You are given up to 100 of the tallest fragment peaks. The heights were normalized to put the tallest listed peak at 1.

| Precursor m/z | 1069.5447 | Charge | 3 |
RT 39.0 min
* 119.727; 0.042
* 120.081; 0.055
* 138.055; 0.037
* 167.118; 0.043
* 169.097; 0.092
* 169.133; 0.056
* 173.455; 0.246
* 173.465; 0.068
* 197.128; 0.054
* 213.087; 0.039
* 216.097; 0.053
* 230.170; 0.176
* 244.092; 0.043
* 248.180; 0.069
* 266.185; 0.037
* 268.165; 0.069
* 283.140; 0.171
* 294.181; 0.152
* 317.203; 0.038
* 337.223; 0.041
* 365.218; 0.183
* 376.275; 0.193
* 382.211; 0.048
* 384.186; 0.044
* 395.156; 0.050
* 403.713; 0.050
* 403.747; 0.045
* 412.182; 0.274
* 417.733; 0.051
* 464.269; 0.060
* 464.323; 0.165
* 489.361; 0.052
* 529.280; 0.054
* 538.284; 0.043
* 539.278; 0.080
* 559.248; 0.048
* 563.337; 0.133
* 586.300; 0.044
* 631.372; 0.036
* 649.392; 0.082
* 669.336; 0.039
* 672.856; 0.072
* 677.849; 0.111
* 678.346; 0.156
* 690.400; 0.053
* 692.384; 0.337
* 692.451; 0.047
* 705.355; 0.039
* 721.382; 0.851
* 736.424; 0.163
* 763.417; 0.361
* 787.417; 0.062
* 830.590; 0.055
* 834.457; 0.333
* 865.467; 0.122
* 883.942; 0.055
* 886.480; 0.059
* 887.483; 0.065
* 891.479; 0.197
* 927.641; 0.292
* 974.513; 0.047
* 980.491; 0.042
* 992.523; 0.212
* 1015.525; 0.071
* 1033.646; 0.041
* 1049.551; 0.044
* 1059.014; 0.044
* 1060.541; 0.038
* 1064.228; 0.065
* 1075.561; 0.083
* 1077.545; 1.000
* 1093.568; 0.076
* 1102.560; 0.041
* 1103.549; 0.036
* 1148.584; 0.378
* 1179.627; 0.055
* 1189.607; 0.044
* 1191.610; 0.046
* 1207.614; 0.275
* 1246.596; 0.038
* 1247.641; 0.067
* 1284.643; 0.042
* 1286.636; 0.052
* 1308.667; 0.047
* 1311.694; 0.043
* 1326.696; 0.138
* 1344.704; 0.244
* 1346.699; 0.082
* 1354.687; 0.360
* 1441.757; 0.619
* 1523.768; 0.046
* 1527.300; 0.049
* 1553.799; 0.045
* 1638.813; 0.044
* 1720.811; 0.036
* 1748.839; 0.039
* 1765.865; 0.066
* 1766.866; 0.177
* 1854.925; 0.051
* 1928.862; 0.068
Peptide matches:
  (+229.16)-SFVEAAGTTNFPANEPPVAPDESC(+57.02)LK(+229.16) [99%]
Elemental formula: C136[13C]8H222N32[15N]2O46S
Matched intensity: 70%
Bond coverage: 22 of 25
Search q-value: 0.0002
Protein match: A-kinase anchor protein 3 (AKAP3, O75969)
Taxon: Homo sapiens
Precursor neutral mass: 3205.612 Da
Stretches of unproven order: P12-E15
Peak identities: 120.081: imm(F), 169.097: internal PA, 169.133: internal PV-28, 197.128: internal PV, 213.087: internal PD, 216.097: internal TN, 230.170: tag ion, 244.092: internal NE, 268.165: internal PVA, 283.140: internal PAN, 294.181: internal PPV, 317.203: b1, 365.218: internal PPVA, 376.275: y1, 412.182: internal PANE, 464.269: b2, 489.361: y2, 539.278: y7^2+, 563.337: b3, 649.392: y3, 672.856: y10^2+, 692.384: b4, 721.382: y11^2+, 736.424: y4, 763.417: b5, 834.457: b6, 865.467: y5, 891.479: b7, 974.513: b8-18, 980.491: y6, 992.523: b8, 1075.561: b9-18, 1077.545: y7, 1093.568: b9, 1148.584: y8, 1179.627: a10, 1189.607: b10-18, 1207.614: b10, 1247.641: y9, 1326.696: y10-18, 1344.704: y10, 1354.687: b11, 1441.757: y11, 1748.839: b15-17, 1765.865: b15

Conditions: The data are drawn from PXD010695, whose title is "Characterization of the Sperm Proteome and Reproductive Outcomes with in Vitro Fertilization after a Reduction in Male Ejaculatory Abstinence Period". Sample source (organism): Homo sapiens. The enzyme used for digestion was trypsin. How were the spectra acquired? On Orbitrap Fusion, using HCD.